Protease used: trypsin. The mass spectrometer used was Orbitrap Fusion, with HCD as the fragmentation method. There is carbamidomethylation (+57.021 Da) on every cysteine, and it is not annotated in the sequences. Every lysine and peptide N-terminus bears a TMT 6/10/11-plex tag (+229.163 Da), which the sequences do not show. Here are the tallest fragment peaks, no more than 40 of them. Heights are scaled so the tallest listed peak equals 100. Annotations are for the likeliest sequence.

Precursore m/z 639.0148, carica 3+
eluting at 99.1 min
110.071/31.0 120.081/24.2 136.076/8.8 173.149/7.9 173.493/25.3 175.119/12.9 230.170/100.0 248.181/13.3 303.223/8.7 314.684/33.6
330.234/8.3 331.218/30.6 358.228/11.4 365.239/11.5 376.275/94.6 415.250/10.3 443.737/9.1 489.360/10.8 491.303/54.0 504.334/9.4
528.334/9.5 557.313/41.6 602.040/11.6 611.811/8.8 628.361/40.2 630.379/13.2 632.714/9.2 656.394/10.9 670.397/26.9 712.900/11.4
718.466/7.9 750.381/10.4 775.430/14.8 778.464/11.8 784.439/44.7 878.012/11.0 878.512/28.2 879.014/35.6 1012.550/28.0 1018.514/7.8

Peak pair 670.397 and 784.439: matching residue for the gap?
Observed 114.042, residue mass 114.043, matched to asparagine (N).

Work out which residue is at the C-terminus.
Lysine (K).

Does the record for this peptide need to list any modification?
No, there is none to report.

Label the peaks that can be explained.
imm(H) 110.071
imm(F) 120.081
tag ion 230.170
a1 303.223
y3^2+ 314.684
b1 331.218
y1 376.275
y5-NH3^2+ 443.737
y2 491.303
b3 557.313
y3 628.361
b4 670.397
y4 775.430
b5 784.439
b7 1012.550
y6 1018.514

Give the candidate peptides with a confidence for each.
  TPELNLDQFHDK | 0.99